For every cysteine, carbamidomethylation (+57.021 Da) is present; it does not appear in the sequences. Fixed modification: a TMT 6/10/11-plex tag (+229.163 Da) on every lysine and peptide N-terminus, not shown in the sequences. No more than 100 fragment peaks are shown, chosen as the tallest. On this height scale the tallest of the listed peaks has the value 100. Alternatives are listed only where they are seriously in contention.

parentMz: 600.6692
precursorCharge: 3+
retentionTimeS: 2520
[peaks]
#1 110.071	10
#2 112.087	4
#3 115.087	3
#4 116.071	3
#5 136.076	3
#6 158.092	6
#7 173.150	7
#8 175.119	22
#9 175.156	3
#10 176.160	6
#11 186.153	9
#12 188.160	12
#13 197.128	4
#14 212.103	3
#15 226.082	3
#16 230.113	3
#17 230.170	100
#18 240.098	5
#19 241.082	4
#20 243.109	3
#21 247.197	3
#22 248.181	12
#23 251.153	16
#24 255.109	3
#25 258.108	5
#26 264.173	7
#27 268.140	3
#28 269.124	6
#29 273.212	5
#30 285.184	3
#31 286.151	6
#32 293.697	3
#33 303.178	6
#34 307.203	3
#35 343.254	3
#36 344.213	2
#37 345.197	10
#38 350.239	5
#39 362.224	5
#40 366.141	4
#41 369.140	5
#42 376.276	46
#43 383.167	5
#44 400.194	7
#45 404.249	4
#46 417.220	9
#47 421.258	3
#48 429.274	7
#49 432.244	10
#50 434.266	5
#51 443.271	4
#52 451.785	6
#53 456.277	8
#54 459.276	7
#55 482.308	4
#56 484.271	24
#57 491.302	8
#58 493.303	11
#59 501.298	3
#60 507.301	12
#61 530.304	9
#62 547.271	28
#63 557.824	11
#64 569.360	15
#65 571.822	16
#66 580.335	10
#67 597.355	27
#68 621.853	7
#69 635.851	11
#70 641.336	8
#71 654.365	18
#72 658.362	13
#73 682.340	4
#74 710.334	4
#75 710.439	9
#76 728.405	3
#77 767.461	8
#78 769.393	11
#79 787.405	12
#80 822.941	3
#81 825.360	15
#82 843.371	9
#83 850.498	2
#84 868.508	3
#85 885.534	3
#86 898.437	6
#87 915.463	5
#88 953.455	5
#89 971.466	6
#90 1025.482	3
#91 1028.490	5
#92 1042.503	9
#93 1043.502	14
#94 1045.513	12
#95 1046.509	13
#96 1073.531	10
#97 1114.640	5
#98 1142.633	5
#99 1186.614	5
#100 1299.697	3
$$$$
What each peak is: [(175.119, "y1 +R"), (303.178, "y2 +Q"), (417.220, "y3 +N"), (530.304, "y4 +L"), (658.362, "y5 +Q"), (787.405, "y6 +E"), (915.463, "y7 +Q"), (1073.531, "y9 +GT"), (1186.614, "y10 +I"), (1299.697, "y11 +I"), (728.405, "y12++ +R"), (345.197, "b1 +D"), (501.298, "b2 +R"), (251.153, "b2++"), (885.534, "b6"), (443.271, "b6++"), (507.301, "b7++ +Q"), (1142.633, "b8 +E"), (571.822, "b8++"), (635.851, "b9++ +Q"), (158.092, "y1-NH3"), (286.151, "y2-NH3"), (400.194, "y3-NH3"), (641.336, "y5-NH3"), (769.393, "y6-H2O"), (898.437, "y7-NH3"), (484.271, "b2-NH3"), (597.355, "b3-NH3"), (710.439, "b4-NH3"), (767.461, "b5-NH3"), (868.508, "b6-NH3"), (434.266, "b6-H2O++"), (1114.640, "a8"), (112.087, "immonium R-NH3"), (230.170, "whole tag")]
Top candidate: DRIIGTQEQLNQR, probability 0.99
Modified residues: only the fixed ones
Molecular formula: C72[13C]4H131N24[15N]O25
Calculated mass: 1798.9852 Da
Share of listed intensity explained: 46%
Backbone bonds with an ion: 11 of 12
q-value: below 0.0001
Protein: Spectrin beta chain (Sptbn2, Q68FG2)
Position in protein: 927-939
Precursor neutral mass: 1798.986 Da

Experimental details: The sample under study is from Mus musculus. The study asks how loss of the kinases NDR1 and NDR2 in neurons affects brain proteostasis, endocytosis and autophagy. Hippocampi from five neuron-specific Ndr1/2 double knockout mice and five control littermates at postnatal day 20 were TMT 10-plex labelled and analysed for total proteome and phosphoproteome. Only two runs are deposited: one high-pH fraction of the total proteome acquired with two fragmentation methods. Experimental condition: strain: C57BL/6J background; material: hippocampus; time: postnatal day 20; extract: total proteome (phospho-enrichment flow-through), high-pH reversed-phase fraction; tmt mix: 5 control and 5 Ndr1/2 double knockout hippocampi; fraction: high-pH fraction 4. The proteins were cleaved with trypsin. Fragment spectra were generated by HCD and measured on Orbitrap Eclipse.